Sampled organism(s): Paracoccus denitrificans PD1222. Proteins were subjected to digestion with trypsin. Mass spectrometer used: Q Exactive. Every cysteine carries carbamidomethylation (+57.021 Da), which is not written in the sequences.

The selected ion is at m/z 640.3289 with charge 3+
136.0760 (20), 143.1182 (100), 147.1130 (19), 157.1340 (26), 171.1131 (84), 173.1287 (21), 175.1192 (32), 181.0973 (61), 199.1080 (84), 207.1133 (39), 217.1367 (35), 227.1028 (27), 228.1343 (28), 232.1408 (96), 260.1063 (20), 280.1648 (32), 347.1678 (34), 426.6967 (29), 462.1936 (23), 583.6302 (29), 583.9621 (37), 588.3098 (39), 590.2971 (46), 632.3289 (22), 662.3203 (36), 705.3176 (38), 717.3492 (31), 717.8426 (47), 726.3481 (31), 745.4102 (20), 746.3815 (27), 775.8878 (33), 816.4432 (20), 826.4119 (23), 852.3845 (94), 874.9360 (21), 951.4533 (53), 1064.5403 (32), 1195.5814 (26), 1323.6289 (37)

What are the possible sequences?
GLPTVQGAMLVFDKDDGR
Conf.: 99%

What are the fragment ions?
143.1182 = a2; 232.1408 = y2; 852.3845 = y7; 199.1080 = internal PT; 171.1131 = b2; 181.0973 = internal PT-H2O; 951.4533 = y8; 717.8426 = y13-NH3²⁺; 590.2971 = y5; 705.3176 = y6; 1323.6289 = y12; 583.9621 = y16³⁺ iso1; 662.3203 = y12²⁺; 347.1678 = y3; 775.8878 = y14²⁺; 1064.5403 = y9; 175.1192 = y1; 726.3481 = y13²⁺; 717.3492 = y13-H2O²⁺; 426.6967 = y7²⁺; 583.6302 = y16³⁺; 228.1343 = internal VQ; 1195.5814 = y10; 462.1936 = y4; 826.4119 = y15²⁺; 874.9360 = y16²⁺; 260.1063 = internal GAM